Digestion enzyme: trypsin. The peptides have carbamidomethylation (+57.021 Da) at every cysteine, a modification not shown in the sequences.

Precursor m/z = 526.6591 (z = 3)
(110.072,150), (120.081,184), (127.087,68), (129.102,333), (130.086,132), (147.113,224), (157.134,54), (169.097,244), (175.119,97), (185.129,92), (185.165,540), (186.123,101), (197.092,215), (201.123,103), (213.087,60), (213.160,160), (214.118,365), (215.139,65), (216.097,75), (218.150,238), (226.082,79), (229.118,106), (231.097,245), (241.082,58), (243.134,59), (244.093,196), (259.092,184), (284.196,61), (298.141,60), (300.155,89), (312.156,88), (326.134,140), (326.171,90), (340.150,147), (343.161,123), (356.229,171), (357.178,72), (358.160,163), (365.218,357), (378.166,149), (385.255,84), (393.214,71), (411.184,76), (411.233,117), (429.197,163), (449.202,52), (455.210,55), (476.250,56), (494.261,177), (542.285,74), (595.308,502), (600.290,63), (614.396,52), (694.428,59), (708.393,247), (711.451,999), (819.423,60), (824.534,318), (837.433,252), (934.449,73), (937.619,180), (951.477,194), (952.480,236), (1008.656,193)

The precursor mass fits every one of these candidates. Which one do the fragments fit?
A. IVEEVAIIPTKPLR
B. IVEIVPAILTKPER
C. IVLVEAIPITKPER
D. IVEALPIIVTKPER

Best fit: A
The number of matched b and y ions is 9 for A, 2 for B, 2 for C and 3 for D.

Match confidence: 99%
Fragment assignments:
175.119: y1
385.255: y3
614.396: y5
711.451: y6
356.229: y6^2+
824.534: y7
937.619: y8
1008.656: y9
213.160: b2
694.428: y6-NH3
185.165: a2
284.196: VAI internal
300.155: EVA internal
340.150: VEE-H2O internal
358.160: VEE internal
429.197: EEVA internal